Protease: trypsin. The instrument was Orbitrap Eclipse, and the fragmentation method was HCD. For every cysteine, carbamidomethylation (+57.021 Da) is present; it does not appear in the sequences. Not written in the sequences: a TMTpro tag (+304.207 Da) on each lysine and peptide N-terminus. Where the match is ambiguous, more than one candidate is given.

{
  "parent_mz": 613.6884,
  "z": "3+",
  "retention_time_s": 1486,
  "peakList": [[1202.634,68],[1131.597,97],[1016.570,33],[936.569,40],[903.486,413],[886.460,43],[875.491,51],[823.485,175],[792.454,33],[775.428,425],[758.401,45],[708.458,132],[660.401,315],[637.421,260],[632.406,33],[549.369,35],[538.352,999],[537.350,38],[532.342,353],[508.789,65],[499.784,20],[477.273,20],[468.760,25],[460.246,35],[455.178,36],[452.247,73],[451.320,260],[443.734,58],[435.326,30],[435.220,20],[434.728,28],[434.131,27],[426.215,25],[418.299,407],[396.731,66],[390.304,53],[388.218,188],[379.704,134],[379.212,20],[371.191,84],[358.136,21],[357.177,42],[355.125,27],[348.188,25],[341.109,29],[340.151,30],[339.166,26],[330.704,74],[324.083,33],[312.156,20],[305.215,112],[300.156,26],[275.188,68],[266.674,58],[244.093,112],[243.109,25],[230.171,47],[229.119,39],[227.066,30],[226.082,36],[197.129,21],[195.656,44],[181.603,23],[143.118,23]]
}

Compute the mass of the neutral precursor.
A neutral mass of 1838.043 Da follows from (m/z − 1.00728) × 3.

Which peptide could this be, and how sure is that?
* LNQDQLDAVSK - confident

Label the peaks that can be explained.
229.119 int(LD), 243.109 int(NQ), 244.093 int(QD), 300.156 int(LDA), 305.215 intact tag, 357.177 int(DQL), 358.136 int(NQD), 390.304 a1, 418.299 b1, 451.320 y1, 532.342 b2, 538.352 y2, 632.406 a3, 637.421 y3, 660.401 b3, 708.458 y4, 758.401 b4-NH3, 775.428 b4, 823.485 y5, 875.491 a5, 886.460 b5-NH3, 903.486 b5, 936.569 y6, 1016.570 b6, 1131.597 b7, 1202.634 b8

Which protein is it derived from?
Caprin-1 (Caprin1, Q60865), residues 86 to 96.